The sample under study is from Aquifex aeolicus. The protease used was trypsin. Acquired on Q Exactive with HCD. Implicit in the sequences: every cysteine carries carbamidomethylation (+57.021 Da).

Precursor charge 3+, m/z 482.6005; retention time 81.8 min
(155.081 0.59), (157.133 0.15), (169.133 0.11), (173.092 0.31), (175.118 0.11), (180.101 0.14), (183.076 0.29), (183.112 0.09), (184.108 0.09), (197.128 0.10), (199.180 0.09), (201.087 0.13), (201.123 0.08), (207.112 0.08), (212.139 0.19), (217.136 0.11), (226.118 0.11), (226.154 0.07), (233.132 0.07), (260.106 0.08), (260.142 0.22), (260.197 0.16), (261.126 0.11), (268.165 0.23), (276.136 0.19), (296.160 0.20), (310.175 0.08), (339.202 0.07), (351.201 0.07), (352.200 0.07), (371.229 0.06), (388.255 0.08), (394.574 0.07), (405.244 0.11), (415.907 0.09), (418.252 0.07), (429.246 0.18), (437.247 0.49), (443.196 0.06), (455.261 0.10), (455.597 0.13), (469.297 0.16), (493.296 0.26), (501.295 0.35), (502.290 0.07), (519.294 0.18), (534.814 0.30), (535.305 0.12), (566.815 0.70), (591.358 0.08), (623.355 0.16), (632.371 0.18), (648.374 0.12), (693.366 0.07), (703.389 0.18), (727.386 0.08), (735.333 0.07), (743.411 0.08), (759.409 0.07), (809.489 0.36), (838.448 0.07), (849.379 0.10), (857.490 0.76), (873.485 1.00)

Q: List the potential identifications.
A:
#1 EAIM[+15.9949]KPQLMQLK [probable]

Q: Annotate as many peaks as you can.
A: 260.197: y(2); 388.255: y(3); 519.294: y(4); 857.490: y(7); 429.246: y(7)²⁺; 493.296: y(8)²⁺; 566.815: y(9)²⁺; 623.355: y(10)²⁺; 415.907: y(10)³⁺; 201.087: b(2); 371.229: y(3)-NH3; 743.411: y(6)-NH3; 534.814: y(9)-CH4SO²⁺; 591.358: y(10)-CH4SO²⁺; 183.076: b(2)-H2O; 296.160: b(3)-H2O; 443.196: b(4)-H2O; 173.092: a(2); 339.202: internal-PQL